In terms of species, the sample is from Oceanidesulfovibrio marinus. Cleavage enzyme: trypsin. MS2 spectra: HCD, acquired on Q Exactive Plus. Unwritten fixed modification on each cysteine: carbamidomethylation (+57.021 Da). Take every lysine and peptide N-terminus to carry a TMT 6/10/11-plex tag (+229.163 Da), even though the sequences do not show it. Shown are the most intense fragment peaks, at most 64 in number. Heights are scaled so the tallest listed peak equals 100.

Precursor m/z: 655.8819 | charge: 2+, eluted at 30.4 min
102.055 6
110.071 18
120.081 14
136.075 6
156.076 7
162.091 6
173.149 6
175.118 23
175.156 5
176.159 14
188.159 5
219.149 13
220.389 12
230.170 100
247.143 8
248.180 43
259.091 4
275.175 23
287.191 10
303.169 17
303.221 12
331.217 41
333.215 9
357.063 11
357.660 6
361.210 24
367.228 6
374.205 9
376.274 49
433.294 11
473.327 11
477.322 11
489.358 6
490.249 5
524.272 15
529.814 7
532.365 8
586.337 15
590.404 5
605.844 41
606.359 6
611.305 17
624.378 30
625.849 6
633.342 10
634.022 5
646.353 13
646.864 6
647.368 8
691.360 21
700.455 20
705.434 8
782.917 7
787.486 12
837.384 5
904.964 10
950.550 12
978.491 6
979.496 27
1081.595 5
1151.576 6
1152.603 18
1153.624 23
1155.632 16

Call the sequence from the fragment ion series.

With a charge of 2+, the precursor at m/z 655.8819 amounts to 1309.749 Da as a neutral molecule.

y ions in order from the C-terminus, measured from water plus a proton (19.018):
y1 376.274: +357.256 = K(+229.16)
y2 489.358: +113.084 = L/I
y4 700.455: +211.097 = a gap (could be N + P, in either order)
y5 787.486: +87.031 = S
y6 950.550: +163.064 = Y
Whole peptide (MH+) minus the last y ion: 360.21 = M with the terminal +229.16

Reading the b ions from the N-terminus, with a proton (1.007) as the start:
b1 361.210: +360.203 = M with the terminal +229.16
b2 524.272: +163.062 = Y
b3 611.305: +87.033 = S

Reading, N- to C-terminus: MYS[211.097]LK (unresolved stretches are given as masses). I and L are not distinguished.

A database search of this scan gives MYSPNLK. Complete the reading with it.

211.097 = PN (calculated 211.096)
Total: 1309.747 Da calculated, 1309.749 Da from the precursor.

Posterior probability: 99%
Assignments: y1 (376.274); y2 (489.358); y4 (700.455); y5 (787.486); y6 (950.550); b1 (361.210); b2 (524.272); b3 (611.305); a1 (333.215); precursor-NH3++ (647.368); Imm-Y (136.075); whole tag (230.170)